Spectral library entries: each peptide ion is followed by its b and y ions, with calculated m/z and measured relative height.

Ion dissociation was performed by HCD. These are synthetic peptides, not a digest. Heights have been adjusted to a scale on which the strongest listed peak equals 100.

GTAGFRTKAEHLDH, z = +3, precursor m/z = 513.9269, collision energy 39
156.077 100 <y1>
159.076 22 <b2>
230.114 1 <b3>
261.127 10 <y4++>
271.104 55 <y2>
384.188 18 <y3>
445.746 1 <b9++>
521.247 8 <y4>
578.797 10 <b11++>
627.323 2 <y10++>
650.289 3 <y5>
655.834 15 <y11++>
691.352 15 <b7>
721.326 4 <y6>
819.447 2 <b8>
849.421 1 <y7>
950.469 1 <y8>
1019.527 2 <b10>
1156.586 3 <b11>

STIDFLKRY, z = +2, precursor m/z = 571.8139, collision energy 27
182.081 2 <y1>
189.087 47 <b2>
302.171 3 <b3>
338.182 20 <y2>
363.719 13 <y5++>
417.198 21 <b4>
421.232 27 <y6++>
466.277 28 <y3>
477.774 100 <y7++>
481.277 28 <b8++>
528.298 31 <y8++>
564.266 6 <b5>
579.361 33 <y4>
677.350 2 <b6>
726.430 48 <y5>
841.457 93 <y6>
954.541 40 <y7>

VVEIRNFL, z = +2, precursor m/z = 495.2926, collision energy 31
132.102 3 <y1>
199.144 17 <b2>
279.170 1 <y2>
328.187 2 <b3>
549.314 7 <y4>
662.398 27 <y5>
711.415 4 <b6>
791.441 100 <y6>
858.483 2 <b7>
890.509 22 <y7>

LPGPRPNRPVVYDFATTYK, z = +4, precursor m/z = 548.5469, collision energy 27
147.113 2 <y1>
211.144 2 <b2>
310.176 2 <y2>
365.692 1 <y6++>
411.224 2 <y3>
487.937 2 <b13+++>
512.271 9 <y4>
583.309 6 <y5>
592.357 3 <b11++>
642.007 1 <y16+++>
661.015 23 <y17+++>
673.888 2 <b12++>
693.365 100 <y18+++>
730.377 3 <y6>
731.402 14 <b13++>
732.415 4 <b7>
804.936 5 <b14++>
840.454 1 <b15++>

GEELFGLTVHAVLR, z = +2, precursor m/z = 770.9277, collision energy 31
175.119 10 <y1>
187.071 48 <b2>
288.203 6 <y2>
316.114 63 <b3>
387.271 7 <y3>
398.245 4 <y7++>
429.198 17 <b4>
454.787 4 <y8++>
458.309 15 <y4>
483.298 11 <y9++>
556.832 22 <y10++>
576.266 3 <b5>
595.367 30 <y5>
613.374 10 <y11++>
633.288 4 <b6>
677.896 7 <y12++>
694.436 22 <y6>
742.417 1 <y13++>
746.372 2 <b7>
795.484 53 <y7>
908.568 19 <y8>
965.589 100 <y9>
1083.547 2 <b10>
1112.657 72 <y10>
1154.584 3 <b11>
1225.742 11 <y11>
1253.652 2 <b12>
1354.784 3 <y12>
1366.737 1 <b13>

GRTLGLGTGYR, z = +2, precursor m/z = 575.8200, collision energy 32
175.119 100 <y1>
214.130 48 <b2>
315.178 16 <b3>
328.198 1 <b7++>
338.182 6 <y2>
378.722 2 <b8++>
395.204 13 <y3>
407.233 4 <b9++>
418.735 1 <y8++>
428.262 11 <b4>
469.259 4 <y9++>
485.283 11 <b5>
488.764 1 <b10++>
496.251 11 <y4>
547.309 14 <y10++>
553.273 67 <y5>
598.367 28 <b6>
655.389 15 <b7>
666.357 23 <y6>
723.378 93 <y7>
756.436 14 <b8>
813.458 39 <b9>
836.462 41 <y8>
937.510 66 <y9>
976.521 28 <b10>